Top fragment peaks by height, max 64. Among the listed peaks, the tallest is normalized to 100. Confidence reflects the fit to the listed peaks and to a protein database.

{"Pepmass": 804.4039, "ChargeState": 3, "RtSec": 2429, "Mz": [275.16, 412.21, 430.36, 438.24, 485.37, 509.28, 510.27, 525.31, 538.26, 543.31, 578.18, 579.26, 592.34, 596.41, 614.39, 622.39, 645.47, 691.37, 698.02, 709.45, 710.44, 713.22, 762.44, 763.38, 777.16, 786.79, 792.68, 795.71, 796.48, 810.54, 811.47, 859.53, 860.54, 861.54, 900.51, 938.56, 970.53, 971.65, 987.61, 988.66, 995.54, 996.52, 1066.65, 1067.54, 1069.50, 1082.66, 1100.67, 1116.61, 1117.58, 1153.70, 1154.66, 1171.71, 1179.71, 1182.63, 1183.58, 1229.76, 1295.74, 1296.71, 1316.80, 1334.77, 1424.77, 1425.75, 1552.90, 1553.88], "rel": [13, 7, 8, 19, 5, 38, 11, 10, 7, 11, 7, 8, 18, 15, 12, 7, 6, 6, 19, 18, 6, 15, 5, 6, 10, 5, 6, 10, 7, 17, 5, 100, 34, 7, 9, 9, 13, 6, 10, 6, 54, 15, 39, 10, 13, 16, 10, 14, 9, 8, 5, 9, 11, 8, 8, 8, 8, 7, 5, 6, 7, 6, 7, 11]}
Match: LGGFYKENC[Carbamidomethyl]LLEQPAVSDDKK (99%)
Calculated monoisotopic mass: 2410.1839 Da
Mass error: +2.5 ppm
Intensity explained: 41%
Backbone bonds with an ion: 10 of 20
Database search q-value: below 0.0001
Stretches of unproven order: L1-Y5, K6-C9, S17-D19
Fragment assignments:
y2	275.16
y5	592.34
y6	691.37
y7	762.44
y8	859.53
y8^2	430.36
y9	987.61
y10	1116.61
y11	1229.76
b5	538.26
b9	1069.50
b10	1182.63
b11	1295.74
b12	1424.77
b12^2	713.22
b13	1552.90
b13^2	777.16
y9-NH3	970.53
y8+i	860.54
y9-NH3+i	971.65
y9+i	988.66
y10+i	1117.58
b11+i	1296.71
b12+i	1425.75

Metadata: In terms of species, the sample is from Cutibacterium granulosum DSM 20700. The digest was prepared with trypsin. Fragmentation by CID; spectra measured on Orbitrap Fusion Lumos. Fragment masses are of low resolution, good to about 0.5 m/z.